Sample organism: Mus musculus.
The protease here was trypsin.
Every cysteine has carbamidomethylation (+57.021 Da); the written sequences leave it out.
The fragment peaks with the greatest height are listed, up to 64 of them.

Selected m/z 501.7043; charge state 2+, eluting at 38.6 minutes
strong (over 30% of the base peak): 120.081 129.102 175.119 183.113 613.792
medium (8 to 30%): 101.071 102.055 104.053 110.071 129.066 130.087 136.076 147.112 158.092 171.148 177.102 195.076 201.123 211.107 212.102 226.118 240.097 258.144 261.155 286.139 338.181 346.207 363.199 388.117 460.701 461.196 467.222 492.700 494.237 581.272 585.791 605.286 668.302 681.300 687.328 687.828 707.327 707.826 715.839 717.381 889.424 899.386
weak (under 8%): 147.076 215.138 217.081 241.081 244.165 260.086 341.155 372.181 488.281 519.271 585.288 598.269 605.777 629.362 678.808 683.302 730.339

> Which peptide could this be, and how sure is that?
- QEM[Oxidation]MEYR (confidence 98%)

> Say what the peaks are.
101.071 -> a1 | 102.055 -> imm E | 104.053 -> imm M | 136.076 -> imm Y | 158.092 -> y1-17 | 175.119 -> y1 | 240.097 -> b2-18 | 241.081 -> b2-17 | 338.181 -> y2 | 388.117 -> b3-17 | 467.222 -> y3 | 492.700 -> prec-18(2+) | 598.269 -> y4 | 681.300 -> y5-64

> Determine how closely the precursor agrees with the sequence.
Computed m/z 501.7046, giving -0.6 ppm error.

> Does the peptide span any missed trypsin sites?
None.